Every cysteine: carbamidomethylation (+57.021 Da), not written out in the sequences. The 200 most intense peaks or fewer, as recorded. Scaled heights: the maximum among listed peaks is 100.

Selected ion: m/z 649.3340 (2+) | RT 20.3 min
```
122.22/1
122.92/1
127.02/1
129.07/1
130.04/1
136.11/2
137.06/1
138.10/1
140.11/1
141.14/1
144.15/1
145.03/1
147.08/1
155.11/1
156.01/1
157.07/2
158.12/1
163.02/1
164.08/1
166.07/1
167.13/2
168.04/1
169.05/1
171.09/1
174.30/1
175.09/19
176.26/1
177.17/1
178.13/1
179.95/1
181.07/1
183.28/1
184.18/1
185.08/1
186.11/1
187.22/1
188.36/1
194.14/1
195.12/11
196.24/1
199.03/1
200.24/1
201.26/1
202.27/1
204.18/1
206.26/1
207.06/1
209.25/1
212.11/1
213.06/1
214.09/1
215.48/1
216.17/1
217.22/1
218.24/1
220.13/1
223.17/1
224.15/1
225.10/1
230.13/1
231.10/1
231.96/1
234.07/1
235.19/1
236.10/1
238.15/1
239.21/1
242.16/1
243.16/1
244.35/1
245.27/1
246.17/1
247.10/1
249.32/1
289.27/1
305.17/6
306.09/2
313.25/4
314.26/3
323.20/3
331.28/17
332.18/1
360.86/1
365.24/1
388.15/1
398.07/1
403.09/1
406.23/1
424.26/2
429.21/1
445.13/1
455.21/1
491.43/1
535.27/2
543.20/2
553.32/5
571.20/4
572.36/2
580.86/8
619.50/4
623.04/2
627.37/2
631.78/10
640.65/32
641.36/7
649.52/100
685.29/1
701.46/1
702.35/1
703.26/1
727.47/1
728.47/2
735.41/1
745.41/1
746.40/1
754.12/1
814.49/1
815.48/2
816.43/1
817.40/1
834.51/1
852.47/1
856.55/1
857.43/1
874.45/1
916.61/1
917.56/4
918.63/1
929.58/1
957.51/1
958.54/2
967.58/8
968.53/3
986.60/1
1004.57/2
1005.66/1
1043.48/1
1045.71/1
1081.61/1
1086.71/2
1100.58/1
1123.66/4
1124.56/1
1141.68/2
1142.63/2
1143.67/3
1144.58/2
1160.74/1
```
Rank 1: HGQTELSVDRR
Est. probability: 99%
Modified residues: none
Formula: C52H88N20O19
Matched intensity: 42%
Bond coverage: 8 of 10
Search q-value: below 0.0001
From protein: Phosphoglycerate mutase (MSMEG_4305, A0R094)
Taxon: Mycolicibacterium smegmatis
Order not fixed by the main ion series: L6-V8
Peak identities:
167.13  a2
175.09  y1
195.12  b2
305.17  b3-H2O
313.25  y2-H2O
323.20  b3
331.28  y2
406.23  b4-H2O
424.26  b4
535.27  b5-H2O
553.32  b5
580.86  y10(2+)
640.65  p-H2O(2+)
727.47  y6-H2O
728.47  y6-NH3
745.41  y6
834.51  b8-H2O
852.47  b8
856.55  y7-H2O
874.45  y7
957.51  y8-H2O
958.54  y8-NH3
967.58  b9
968.53  b9 M+1
1123.66  b10
1124.56  b10 M+1
1143.67  y10-NH3
1144.58  y10-NH3 M+1
1160.74  y10

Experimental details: The sample analysed here came from Mycolicibacterium smegmatis. Cells grown in 7H9 to OD600 0.8, lysed by lysozyme, bead-beating and sonication; proteins run briefly on SDS-PAGE, in-gel trypsin digestion; nanoLC on Orbitrap Fusion, HCD, label-free. Conditions of this sample: material: whole cells; medium: Middlebrook 7H9; time: mid-exponential phase (OD600 0.8); genotype: wild type. Digestion: trypsin. Data acquired on Orbitrap Fusion. Fragment masses are of low resolution, good to about 0.5 m/z.